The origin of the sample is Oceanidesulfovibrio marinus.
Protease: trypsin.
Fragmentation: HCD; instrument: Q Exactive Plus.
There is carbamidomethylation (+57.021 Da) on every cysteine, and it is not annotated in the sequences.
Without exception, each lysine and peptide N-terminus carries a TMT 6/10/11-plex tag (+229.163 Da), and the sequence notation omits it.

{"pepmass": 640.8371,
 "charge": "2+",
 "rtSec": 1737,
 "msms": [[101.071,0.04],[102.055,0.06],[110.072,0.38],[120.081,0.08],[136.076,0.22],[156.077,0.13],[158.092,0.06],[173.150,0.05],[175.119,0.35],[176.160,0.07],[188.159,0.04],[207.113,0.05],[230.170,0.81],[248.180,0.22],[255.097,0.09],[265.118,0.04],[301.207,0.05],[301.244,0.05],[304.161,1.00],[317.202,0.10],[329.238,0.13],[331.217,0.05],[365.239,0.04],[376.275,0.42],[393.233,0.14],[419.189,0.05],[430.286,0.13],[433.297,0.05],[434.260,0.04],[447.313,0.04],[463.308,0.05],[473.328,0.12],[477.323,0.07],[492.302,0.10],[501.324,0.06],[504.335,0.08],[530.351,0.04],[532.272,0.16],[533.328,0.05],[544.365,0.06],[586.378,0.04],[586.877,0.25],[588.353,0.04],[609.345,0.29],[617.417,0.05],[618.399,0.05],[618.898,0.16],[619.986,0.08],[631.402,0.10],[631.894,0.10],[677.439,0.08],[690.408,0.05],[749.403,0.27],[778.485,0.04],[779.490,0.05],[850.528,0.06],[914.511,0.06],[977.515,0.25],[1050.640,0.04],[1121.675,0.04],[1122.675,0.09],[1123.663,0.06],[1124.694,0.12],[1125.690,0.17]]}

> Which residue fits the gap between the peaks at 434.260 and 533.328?
The interval measures 99.068 and matches valine (V), residue mass 99.068.

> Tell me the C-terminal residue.
Arginine, i.e. R.

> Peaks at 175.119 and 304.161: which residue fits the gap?
Subtraction gives 129.042, which matches the residue mass of glutamate (E) (129.043).

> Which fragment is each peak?
175.119 [y1 +R], 304.161 [y2 +E], 419.189 [y3 +N(deam)], 532.272 [y4 +I], 434.260 [b2 +GF], 533.328 [b3 +V], 749.403 [b5 +TD], 977.515 [b7 +IN(deam)], 158.092 [y1-NH3], 102.055 [imm. E], 120.081 [imm. F], 230.170 [intact tag]

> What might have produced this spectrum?
GFVTDIN(deam)ER
Probability: 0.99

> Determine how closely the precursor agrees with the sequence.
The computed m/z is 640.8378; the error is therefore -1.2 ppm.

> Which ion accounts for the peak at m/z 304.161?
At m/z 304.161: y2, corresponding to the last 2 residues (ER), charge 1+.

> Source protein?
histidine kinase (DQK91_14225, A0A6P1ZHX9), residues 263 to 271.

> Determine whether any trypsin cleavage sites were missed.
No.